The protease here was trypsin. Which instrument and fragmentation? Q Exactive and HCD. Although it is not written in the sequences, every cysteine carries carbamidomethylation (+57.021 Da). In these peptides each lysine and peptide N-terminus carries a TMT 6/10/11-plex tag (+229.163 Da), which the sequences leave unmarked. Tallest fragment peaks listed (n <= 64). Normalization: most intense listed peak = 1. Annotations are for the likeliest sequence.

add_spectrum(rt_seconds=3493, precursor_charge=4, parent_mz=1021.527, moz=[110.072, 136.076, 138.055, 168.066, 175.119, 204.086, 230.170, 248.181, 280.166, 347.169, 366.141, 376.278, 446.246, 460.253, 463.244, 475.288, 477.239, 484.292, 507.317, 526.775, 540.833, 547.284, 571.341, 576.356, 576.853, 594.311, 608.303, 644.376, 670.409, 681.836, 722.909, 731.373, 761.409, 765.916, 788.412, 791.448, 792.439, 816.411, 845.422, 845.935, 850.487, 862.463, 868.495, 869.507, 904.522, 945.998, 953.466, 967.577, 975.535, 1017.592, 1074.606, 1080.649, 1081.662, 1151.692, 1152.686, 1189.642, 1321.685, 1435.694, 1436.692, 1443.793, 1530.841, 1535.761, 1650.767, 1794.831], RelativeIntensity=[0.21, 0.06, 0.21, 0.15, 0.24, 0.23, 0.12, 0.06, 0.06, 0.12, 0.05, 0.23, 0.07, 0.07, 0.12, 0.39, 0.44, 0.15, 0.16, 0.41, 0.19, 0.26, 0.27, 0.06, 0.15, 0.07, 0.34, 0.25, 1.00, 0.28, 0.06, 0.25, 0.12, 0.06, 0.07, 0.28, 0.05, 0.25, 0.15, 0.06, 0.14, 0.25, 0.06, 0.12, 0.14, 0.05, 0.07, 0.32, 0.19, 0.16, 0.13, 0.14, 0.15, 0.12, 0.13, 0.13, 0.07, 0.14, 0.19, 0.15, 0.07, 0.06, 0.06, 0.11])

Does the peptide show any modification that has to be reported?
No, none.

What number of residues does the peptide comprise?
It has 31 residues.

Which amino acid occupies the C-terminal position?
Lysine, K.

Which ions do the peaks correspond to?
y1 +K at 376.278, y2 +M at 507.317, y3 +H at 644.376, y4 +F at 791.448, y5 +L at 904.522, y6 +L at 1017.592, y11 at 1530.841, y11++ at 765.916, y14++ +TMQ at 945.998, b2 +TD at 446.246, b5 +CPI at 816.411, b6 +H at 953.466, b6++ at 477.239, b7++ +V at 526.775, b8++ +Y at 608.303, b9++ +F at 681.836, b10++ +V at 731.373, b12++ +LD at 845.422, a5 at 788.412, imm(H) at 110.072, imm(Y) at 136.076, cleaved tag at 230.170

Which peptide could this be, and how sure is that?
TDCPIHVYFVLDTSESVTMQSPTDILLFHMK (near certain)